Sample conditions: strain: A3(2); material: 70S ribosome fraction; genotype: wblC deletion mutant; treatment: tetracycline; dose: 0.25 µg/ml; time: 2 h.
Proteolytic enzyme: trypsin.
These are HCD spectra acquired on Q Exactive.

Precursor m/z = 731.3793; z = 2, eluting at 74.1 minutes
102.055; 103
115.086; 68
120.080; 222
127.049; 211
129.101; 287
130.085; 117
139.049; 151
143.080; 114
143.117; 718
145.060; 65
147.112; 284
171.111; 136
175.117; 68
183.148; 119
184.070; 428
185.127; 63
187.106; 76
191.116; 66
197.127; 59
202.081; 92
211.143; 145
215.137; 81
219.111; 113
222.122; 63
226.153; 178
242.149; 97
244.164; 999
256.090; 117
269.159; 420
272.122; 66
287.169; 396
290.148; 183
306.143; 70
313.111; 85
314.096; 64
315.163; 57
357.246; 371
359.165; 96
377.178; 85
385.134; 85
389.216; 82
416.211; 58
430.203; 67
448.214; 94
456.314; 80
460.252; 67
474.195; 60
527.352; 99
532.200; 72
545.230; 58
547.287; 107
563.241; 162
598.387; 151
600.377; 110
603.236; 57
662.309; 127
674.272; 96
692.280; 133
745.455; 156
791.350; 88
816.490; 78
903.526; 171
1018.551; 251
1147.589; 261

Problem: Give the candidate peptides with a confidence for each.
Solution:
1) GSGIEDSAFAAVLPK [secure, 99%]

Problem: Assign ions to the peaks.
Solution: Imm-E 102.06; internal-AA-CO 115.09; Imm-F 120.08; b(2)-H2O 127.05; y(1)-H2O 129.10; y(1)-NH3 130.09; internal-AA 143.08; internal-GI-CO 143.12; b(2) 145.06; y(1) 147.11; internal-GI 171.11; internal-LP-CO 183.15; b(3)-H2O 184.07; internal-AF-CO 191.12; b(3) 202.08; internal-LP 211.14; internal-AF 219.11; y(2)-H2O 226.15; internal-AAV 242.15; y(2) 244.16; a(4) 287.17; internal-AFA 290.15; internal-SAF 306.14; b(4) 315.16; y(3) 357.25; internal-SAFA 377.18; internal-FAAV 389.22; y(4) 456.31; y(5) 527.35; y(6) 598.39; y(7) 745.46; y(8) 816.49; y(9) 903.53; y(10) 1018.55; y(11) 1147.59

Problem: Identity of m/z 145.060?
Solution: The ion at m/z 145.060 is b(2), corresponding to the first 2 residues (GS), charge 1+.

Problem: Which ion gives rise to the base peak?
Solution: Assignment for m/z 244.164: y(2), i.e. the last 2 residues (PK), charge 1+.